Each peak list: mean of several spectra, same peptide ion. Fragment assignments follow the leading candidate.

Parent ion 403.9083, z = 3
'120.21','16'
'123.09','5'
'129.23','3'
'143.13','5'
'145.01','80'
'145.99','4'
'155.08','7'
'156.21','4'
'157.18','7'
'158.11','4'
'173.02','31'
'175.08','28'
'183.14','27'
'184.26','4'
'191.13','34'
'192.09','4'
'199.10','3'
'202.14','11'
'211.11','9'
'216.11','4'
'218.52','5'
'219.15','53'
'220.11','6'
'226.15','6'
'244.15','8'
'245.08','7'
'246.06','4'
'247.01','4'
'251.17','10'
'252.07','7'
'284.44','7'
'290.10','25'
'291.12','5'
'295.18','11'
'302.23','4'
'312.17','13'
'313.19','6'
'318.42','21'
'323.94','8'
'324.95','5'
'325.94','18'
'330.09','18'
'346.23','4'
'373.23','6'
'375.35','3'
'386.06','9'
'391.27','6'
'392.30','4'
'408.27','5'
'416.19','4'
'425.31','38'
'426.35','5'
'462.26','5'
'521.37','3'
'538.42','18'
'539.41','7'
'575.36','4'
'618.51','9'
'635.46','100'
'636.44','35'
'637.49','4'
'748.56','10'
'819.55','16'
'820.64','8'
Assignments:
| m/z | ion |
|---|---|
| 175.08 | y1 |
| 312.17 | y2 |
| 425.31 | y3 |
| 538.42 | y4 |
| 635.46 | y5 |
| 318.42 | y5 2+ |
| 748.56 | y6 |
| 819.55 | y7 |
| 173.02 | b2 |
| 244.15 | b3 |
| 391.27 | b4 |
| 462.26 | b5 |
| 575.36 | b6 |
| 295.18 | y2-NH3 |
| 408.27 | y3-NH3 |
| 521.37 | y4-NH3 |
| 155.08 | b2-H2O |
| 226.15 | b3-H2O |
| 373.23 | b4-H2O |
| 145.01 | a2 |
| 216.11 | a3 |
| 120.21 | imm. F |
| 426.35 | y3 iso1 |
| 539.41 | y4 iso1 |
| 636.44 | y5 iso1 |
| 820.64 | y7 iso1 |
Peptide: TAAFALPILHR
Assignment confidence: 0.99
PTMs: none
Molecular formula: C57H92N16O13
Calculated mass: 1208.7030 Da
Bond coverage: 9 of 10
Residues whose order the peaks leave open: T1-A2

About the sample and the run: Taxon: Zea mays. The data were collected using HCD fragmentation. Fragment m/z values are accurate only to about 0.5.